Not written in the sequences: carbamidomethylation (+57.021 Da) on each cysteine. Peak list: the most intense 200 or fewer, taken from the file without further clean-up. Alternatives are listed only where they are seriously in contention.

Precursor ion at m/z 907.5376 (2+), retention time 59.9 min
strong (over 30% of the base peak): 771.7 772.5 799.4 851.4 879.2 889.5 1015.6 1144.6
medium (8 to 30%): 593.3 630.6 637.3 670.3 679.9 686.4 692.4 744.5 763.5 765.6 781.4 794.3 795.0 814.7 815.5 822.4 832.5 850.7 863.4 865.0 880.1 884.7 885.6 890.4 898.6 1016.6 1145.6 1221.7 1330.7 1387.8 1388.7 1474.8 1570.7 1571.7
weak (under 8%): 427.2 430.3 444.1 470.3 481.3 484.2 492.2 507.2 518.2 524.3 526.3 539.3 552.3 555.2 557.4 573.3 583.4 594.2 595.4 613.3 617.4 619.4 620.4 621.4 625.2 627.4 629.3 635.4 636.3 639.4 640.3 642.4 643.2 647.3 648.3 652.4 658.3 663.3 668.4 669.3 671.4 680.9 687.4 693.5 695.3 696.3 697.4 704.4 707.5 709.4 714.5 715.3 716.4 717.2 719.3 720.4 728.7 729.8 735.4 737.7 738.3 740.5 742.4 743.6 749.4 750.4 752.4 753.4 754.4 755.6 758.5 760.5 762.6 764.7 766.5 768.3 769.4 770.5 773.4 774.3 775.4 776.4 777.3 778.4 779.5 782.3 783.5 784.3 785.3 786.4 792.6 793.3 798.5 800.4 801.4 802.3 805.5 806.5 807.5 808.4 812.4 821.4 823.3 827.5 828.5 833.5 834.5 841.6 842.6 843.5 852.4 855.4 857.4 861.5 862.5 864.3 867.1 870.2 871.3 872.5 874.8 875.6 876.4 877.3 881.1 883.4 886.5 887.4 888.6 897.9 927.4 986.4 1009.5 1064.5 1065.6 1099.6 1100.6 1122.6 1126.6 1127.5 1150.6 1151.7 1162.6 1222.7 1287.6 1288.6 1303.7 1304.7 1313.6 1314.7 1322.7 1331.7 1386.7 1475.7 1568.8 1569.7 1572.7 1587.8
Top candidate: LILSGWEPLLVTFVAR
Estimated confidence: fairly confident, 90%
Could also be: -
Chemical formula: C88H140N20O21
Error: +5.8 ppm
Intensity explained: 32%
Bond coverage: 12 of 15
Measured neutral mass: 1813.061 Da
Fragment assignments: 1015.6 (y9); 1144.6 (y10); 851.4 (y15^2); 799.4 (b7); 794.3 (y14^2); 1016.6 (y9 isotope); 1387.8 (y12); 593.3 (y5); 1330.7 (y11); 692.4 (y6); 898.6 (parent-H2O^2); 1145.6 (y10 isotope); 670.3 (b6); 1474.8 (y13); 781.4 (b7-H2O); 1221.7 (b11); 1388.7 (y12 isotope); 1122.6 (b10); 652.4 (b6-H2O); 800.4 (b7 isotope); 1331.7 (y11 isotope); 427.2 (b4); 594.2 (y5 isotope); 492.2 (y4); 805.5 (y7); 1475.7 (y13 isotope); 782.3 (b7-H2O isotope); 642.4 (a6); 693.5 (y6 isotope); 1568.8 (b14); 671.4 (b6 isotope); 1009.5 (b9); 484.2 (b5); 1569.7 (b14 isotope); 1322.7 (b12); 1222.7 (b11 isotope)

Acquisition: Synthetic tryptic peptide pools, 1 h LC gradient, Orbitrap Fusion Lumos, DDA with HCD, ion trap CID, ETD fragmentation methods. Ions fragmented via CID. Fragment m/z values are accurate only to about 0.5. Source: synthetic peptides.